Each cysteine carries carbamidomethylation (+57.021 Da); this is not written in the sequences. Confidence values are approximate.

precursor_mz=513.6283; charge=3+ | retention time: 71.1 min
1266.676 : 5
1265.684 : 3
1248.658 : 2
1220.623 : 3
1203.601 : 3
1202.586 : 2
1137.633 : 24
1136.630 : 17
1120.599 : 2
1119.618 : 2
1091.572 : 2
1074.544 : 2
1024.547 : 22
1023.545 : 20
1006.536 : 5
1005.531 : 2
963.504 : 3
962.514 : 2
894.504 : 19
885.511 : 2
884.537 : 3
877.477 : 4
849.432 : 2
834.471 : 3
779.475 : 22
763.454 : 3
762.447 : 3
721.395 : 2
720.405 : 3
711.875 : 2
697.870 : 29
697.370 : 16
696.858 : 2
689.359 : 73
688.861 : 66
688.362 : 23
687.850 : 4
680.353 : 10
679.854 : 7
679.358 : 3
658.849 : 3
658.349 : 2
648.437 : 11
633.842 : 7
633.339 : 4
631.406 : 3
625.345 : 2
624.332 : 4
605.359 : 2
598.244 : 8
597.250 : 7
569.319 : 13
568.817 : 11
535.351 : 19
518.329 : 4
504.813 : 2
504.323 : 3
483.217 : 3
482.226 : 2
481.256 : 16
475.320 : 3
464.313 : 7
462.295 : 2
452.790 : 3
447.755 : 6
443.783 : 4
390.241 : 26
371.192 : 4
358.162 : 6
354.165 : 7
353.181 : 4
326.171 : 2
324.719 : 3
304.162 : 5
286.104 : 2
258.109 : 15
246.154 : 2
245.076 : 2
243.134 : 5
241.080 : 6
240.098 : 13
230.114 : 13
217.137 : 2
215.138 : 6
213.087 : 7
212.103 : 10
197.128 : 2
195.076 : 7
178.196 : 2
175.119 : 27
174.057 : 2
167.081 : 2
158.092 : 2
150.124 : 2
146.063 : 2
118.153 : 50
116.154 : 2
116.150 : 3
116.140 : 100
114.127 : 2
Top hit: (+32.06)-IQELEDMLAK(+32.06)ER
ID confidence: 90%
Alternatives: none
Modified residues: a deuterated dimethyl label on the N-terminus and a deuterated dimethyl label on K10 | Chemical formula: C66H107[2H]8N17O22S | Theoretical neutral mass: 1537.8625 Da | Mass error: +0.3 ppm | Bonds covered: 11 of 11 | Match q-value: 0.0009 | Order not shown by the fragments: none
Fragment annotation: y11-NH3++ iso1 (689.359), y11-NH3++ (688.861), a1 (118.153), y1 (175.119), y6++ (390.241), y9 iso1 (1137.633), y11-H2O++ (688.362), y8 iso1 (1024.547), y6 (779.475), y8 (1023.545), y7 (894.504), y4 (535.351), y9 (1136.630), y11++ (697.370), internal QE (258.109), internal QE-CO (230.114), internal QE-H2O (240.098), y9++ iso1 (569.319), y5 (648.437), y9++ (568.817), y3 (464.313), y7++ (447.755), internal LED (358.162), internal EL-CO (215.138), y2 (304.162), y10 iso1 (1266.676), internal EL (243.134), internal QEL (371.192), y10++ (633.339), internal QEL-H2O (353.181), y10-H2O++ (624.332), y7-NH3 (877.477), y4-NH3 (518.329), y5++ (324.719), y5-NH3 (631.406), y10 (1265.684), y6-NH3 (762.447), y1-NH3 (158.092), y8-H2O (1005.531), internal ED (245.076)

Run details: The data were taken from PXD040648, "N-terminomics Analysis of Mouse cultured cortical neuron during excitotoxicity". Species of origin: Mus musculus. Protease used: trypsin. Recorded with HCD fragmentation (instrument: LTQ Orbitrap).